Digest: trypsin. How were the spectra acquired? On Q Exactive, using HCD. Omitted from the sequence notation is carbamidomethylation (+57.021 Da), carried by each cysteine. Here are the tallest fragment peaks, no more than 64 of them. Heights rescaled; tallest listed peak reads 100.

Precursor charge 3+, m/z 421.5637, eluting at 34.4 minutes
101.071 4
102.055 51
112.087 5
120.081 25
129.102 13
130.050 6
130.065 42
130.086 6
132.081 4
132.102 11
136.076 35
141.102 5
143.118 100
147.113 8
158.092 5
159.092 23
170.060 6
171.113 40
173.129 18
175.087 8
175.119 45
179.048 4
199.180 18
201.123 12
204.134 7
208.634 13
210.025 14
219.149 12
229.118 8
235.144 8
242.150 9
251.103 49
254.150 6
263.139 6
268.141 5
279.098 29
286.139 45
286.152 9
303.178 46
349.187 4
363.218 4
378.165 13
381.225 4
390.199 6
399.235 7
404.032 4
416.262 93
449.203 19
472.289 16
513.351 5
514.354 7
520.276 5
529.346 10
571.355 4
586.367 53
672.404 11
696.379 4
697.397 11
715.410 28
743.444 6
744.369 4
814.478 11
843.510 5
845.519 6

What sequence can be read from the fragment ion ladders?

The 3+ precursor at m/z 421.5637 corresponds to a neutral mass of 1261.669 Da.

y ladder, read from the C-terminal end, beginning with water plus a proton (19.018):
y1 175.119: +156.101 = R
y2 303.178: +128.059 = Q
y3 416.262: +113.084 = L/I
y4 529.346: +113.084 = L/I
y5 586.367: +57.021 = G
y6 715.410: +129.043 = E
y7 814.478: +99.068 = V
Spacing between the final y ion and MH+: 448.20 = a gap (residues unknown)

b ladder as read from the N-terminus, with a proton (1.007) as the base:
b2 171.113: +170.106 = a gap consistent with A + V, or G + L/I
b3 286.139: +115.026 = D
b4 449.203: +163.064 = Y

That gives <gap 170.106>DYVEGLLQR; these steps do not settle the rest. L = Leu or Ile.

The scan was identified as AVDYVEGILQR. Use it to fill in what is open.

170.106: AV, 170.106 by calculation
Total: 1261.667 Da calculated, 1261.669 Da from the precursor.

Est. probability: 0.99
Peak labels: 101.071 immonium Q, 102.055 immonium E, 112.087 immonium R-NH3, 136.076 immonium Y, 143.118 a2, 158.092 y1-NH3, 171.113 b2, 175.119 y1, 201.123 internal VE-CO, 208.634 y3^2, 229.118 internal VE, 235.144 internal YV-CO, 242.150 internal LQ, 251.103 internal DY-CO, 263.139 internal YV, 279.098 internal DY, 286.139 b3, 286.152 y2-NH3, 303.178 y2, 378.165 internal VDY, 399.235 y3-NH3, 416.262 y3, 449.203 b4, 529.346 y4, 586.367 y5, 697.397 y6-H2O, 715.410 y6, 814.478 y7